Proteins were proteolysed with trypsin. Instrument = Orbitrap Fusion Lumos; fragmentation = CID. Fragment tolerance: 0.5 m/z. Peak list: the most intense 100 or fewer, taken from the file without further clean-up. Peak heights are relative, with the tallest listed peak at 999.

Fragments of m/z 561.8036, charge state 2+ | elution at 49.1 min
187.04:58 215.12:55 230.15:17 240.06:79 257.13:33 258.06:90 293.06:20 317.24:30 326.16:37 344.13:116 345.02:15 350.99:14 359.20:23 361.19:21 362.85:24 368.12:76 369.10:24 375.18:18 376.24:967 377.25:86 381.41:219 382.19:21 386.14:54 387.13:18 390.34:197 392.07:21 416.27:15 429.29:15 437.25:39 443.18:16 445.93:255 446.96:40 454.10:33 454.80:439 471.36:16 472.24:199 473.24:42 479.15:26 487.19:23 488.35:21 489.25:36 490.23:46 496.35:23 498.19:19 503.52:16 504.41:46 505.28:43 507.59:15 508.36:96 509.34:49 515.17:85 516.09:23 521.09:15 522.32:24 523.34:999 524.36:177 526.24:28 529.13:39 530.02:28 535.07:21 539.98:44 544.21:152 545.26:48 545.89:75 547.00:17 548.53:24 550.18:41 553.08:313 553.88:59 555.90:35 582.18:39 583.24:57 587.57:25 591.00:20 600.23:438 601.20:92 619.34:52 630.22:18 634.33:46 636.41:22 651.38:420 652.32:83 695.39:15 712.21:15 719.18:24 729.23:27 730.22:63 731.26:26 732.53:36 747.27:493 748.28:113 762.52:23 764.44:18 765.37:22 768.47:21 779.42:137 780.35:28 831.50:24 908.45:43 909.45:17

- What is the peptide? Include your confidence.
    DVEQQFK[+229.1629] (prob. 99%)

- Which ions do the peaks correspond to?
  y2+: 523.34
y1+: 376.24
b6+: 747.27
y5++: 454.80
b5+: 600.23
y3+: 651.38
parent-H2O++: 553.08
y5-H2O++: 445.93
b4+: 472.24
y4++: 390.34
y2+ iso1: 524.36
y4+: 779.42
b3+: 344.13
b6+ iso1: 748.28
b5+ iso1: 601.20
y1+ iso1: 377.25
y3+ iso1: 652.32
a2+: 187.04
b5-NH3+: 583.24
b2+: 215.12
y3-NH3+: 634.33
y5+: 908.45
b4+ iso1: 473.24
b5-H2O+: 582.18
b3-H2O+: 326.16
b4-H2O+: 454.10
y4+ iso1: 780.35
b6-H2O+: 729.23
y1-NH3+: 359.20
y5+ iso1: 909.45

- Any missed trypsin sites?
  Missed cleavages: none.

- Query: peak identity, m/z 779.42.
  The peak at m/z 779.42 is the ion y4+, which here means the last 4 residues (QQFK), charge 1+.

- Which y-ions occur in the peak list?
  y1, y2, y3, y4 and y5.

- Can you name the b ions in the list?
  b2, b3, b4, b5 and b6.